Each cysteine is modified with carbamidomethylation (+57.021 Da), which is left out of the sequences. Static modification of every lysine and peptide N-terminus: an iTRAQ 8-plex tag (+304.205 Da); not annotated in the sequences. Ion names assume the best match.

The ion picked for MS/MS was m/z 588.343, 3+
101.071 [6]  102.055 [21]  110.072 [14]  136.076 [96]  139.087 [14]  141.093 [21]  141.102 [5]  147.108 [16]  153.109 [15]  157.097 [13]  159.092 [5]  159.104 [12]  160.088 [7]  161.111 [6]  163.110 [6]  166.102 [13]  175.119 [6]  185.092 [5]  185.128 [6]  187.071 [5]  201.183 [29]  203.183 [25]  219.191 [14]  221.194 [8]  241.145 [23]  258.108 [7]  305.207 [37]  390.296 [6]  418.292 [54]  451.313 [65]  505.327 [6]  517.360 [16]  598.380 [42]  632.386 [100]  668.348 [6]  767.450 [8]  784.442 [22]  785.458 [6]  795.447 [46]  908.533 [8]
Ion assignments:
  102.06 immonium E
  136.08 immonium Y
  185.13 internal LA
  187.07 internal GE
  258.11 internal AGE
  305.21 whole tag
  390.30 a(1)
  418.29 b(1)
  451.31 y(1)
  517.36 b(2)
  598.38 y(2)
  632.39 b(3)
  767.45 a(4)
  784.44 y(4)
  795.45 b(4)
  908.53 b(5)
Assignment: IVDYLAGEFK
Certainty: 99%
Runners-up: none
Share of listed intensity explained: 66%
Backbone bonds with an ion: 8 of 9
Protein match: Chaperone protein DnaK (dnaK, B0JTZ6)
Location: 231-240
Observed mass: 1762.007 Da
Order taken from the database: G7-E8

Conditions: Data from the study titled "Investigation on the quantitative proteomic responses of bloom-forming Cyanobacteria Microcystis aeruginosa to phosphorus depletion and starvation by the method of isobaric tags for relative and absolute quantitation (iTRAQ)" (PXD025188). This sample is of Microcystis aeruginosa origin. Sample conditions: strain: FACHB-905; material: cells; medium: BG-11 with varied phosphorus; time: 7 days; mixed conditions: phosphorus 5.4 mg/L (2 replicates), 0.054 mg/L (3 replicates), 0 mg/L (3 replicates); fraction: SCX fraction 10. Proteins were proteolysed with trypsin. Recorded with HCD fragmentation (instrument: Q Exactive HF).